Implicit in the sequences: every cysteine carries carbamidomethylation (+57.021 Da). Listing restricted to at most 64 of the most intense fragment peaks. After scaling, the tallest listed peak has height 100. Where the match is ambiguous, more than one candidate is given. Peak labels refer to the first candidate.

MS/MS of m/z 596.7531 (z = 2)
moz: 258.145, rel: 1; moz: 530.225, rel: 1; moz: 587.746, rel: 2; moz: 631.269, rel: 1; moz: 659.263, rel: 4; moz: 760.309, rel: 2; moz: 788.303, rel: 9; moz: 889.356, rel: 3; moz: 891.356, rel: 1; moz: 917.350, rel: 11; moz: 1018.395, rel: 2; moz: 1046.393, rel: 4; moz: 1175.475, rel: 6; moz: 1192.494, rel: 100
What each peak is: 530.23 b4, 659.26 b5, 788.30 b6, 917.35 b7, 1046.39 b8, 258.15 y2-H2O, 1018.40 y8-H2O, 631.27 a5, 760.31 a6, 889.36 a7, 587.75 precursor-H2O++, 1192.49 precursor
First choice: RDEEEEEEK
Confidence: very strong
Mods: none
Bonds covered: 5 of 8
Observed mass: 1191.492 Da
Residues the ladder does not order: R1-E4

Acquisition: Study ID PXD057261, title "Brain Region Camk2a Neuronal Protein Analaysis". The sample derives from Mus musculus. Camk2a+ excitatory neurons in mice were labelled in vivo with a cell-type-specific BONCAT tool (mutant PheRS expressed under Camk2a-Cre), brain regions were dissected, and labelled nascent proteins were enriched and analysed by LC-MS. These runs compare cortex from a BONCAT transgenic mouse with a wild-type background control to identify labelled neuronal proteins. Sample conditions: extract: BONCAT-labelled protein enrichment (DBCO beads). Protein digestion was performed with trypsin. Run on timsTOF Pro.